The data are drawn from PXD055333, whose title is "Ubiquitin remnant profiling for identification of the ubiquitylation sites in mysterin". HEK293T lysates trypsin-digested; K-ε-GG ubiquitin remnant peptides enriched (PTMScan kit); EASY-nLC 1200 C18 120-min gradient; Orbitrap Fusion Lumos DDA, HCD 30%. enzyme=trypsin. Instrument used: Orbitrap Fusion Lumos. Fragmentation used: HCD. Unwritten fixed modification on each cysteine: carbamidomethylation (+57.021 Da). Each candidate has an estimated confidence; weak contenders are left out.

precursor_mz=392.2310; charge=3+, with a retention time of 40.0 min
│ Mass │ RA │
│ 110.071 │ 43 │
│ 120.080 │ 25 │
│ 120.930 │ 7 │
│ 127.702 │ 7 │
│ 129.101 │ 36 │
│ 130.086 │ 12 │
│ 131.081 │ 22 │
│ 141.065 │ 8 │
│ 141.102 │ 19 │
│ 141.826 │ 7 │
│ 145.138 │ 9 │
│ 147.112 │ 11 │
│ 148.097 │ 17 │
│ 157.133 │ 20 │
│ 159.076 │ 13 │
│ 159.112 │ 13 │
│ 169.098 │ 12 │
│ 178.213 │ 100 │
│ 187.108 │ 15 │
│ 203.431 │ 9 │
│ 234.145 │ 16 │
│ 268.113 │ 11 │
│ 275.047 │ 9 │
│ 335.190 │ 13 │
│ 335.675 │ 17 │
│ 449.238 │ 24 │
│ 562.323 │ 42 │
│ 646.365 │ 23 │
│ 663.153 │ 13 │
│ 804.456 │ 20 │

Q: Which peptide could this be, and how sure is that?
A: VSAIK(+114.04)LNTSK
Chance of being right: 99%
Alternative assignments: n/a

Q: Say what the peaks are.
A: [(129.101, "y1-H2O"), (130.086, "y1-NH3"), (147.112, "y1"), (159.112, "a2"), (169.098, "b2-H2O"), (187.108, "b2"), (234.145, "y2"), (335.190, "y3"), (449.238, "y4"), (562.323, "y5"), (804.456, "y6")]

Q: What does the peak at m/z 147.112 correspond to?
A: Ion: y1. m/z: 147.112. Corresponds to the last residue (K), charge 1+.

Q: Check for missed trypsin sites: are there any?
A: The peptide contains none.

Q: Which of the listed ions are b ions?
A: b2.